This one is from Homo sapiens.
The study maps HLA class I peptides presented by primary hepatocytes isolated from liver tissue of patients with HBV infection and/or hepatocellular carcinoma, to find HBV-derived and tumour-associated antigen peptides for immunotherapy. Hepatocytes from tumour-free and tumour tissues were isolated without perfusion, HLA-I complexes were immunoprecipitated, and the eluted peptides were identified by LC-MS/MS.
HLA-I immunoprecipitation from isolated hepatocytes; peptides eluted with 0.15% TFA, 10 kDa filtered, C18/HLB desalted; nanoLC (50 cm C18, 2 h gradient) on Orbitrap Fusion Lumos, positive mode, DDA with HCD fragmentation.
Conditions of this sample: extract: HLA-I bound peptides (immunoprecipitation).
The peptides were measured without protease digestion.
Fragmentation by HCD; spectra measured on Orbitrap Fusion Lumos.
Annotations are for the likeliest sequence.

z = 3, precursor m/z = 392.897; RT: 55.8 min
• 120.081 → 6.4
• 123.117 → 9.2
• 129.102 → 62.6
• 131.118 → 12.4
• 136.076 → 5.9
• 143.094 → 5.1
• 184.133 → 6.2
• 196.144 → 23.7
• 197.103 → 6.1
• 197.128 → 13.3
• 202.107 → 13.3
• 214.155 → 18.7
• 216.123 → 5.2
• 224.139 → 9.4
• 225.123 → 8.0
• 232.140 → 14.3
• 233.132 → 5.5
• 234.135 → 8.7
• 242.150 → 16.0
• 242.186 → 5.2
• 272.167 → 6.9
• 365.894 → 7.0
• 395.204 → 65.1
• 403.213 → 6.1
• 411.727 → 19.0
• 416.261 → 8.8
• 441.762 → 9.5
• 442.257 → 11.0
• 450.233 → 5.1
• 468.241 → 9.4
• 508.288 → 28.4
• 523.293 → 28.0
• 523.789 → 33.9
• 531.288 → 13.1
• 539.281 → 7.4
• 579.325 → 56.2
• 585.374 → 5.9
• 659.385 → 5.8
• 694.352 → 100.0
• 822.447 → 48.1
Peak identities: 395.204 is y3 +GRY, 508.288 is y4 +I, 579.325 is y5 +A, 694.352 is y6 +D, 822.447 is y7 +K, 411.727 is y7^2, 242.150 is b2 +IQ, 403.213 is y7-NH3^2, 523.293 is y9-H2O^2, 523.789 is y9-NH3^2, 224.139 is b2-H2O, 225.123 is b2-NH3, 214.155 is a2, 242.186 is internal-IK, 136.076 is imm. Y
Likeliest peptide: IQIKDAIGRY [very high, 99%]
PTMs: none | Calculated mass: 1175.6663 Da | Explained intensity: 61% | Cleavages seen: 6 of 9 | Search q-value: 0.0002 | Protein match: Threonine--tRNA ligase 1, cytoplasmic (TARS1, P26639) | Organism: Homo sapiens | Order taken from the database: I1-Q2, G8-Y10